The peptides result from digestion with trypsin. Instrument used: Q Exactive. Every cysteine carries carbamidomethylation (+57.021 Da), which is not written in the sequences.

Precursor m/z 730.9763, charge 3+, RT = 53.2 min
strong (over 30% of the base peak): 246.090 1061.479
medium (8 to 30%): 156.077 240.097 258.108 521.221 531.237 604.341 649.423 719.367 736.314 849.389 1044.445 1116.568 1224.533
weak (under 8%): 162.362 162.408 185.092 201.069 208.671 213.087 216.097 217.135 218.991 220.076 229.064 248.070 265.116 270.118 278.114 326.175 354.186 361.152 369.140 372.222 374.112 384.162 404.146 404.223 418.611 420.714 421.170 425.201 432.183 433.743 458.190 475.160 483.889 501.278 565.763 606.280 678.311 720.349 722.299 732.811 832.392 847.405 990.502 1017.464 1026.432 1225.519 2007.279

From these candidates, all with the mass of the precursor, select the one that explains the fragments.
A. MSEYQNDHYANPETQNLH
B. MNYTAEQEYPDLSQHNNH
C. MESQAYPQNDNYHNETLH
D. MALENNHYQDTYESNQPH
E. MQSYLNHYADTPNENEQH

Candidate B.

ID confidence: 0.99
Matched peaks: {"y1 +H": 156.077, "y2 +N": 270.118, "y3 +N": 384.162, "y4 +H": 521.221, "y6 +SQ": 736.314, "y7 +L": 849.389, "y7++": 425.201, "y9 +PD": 1061.479, "y9++": 531.237, "y10 +Y": 1224.533, "b2 +MN": 246.090, "y9-NH3": 1044.445, "y12-NH3++": 732.811, "b2-NH3": 229.064, "internal-PD-CO": 185.092, "internal-PD": 213.087, "internal-SQ": 216.097, "internal-EQ-H2O": 240.097, "internal-EQ": 258.108, "internal-YT": 265.116, "internal-NY": 278.114, "internal-QEY": 421.170, "internal-AEQE": 458.190}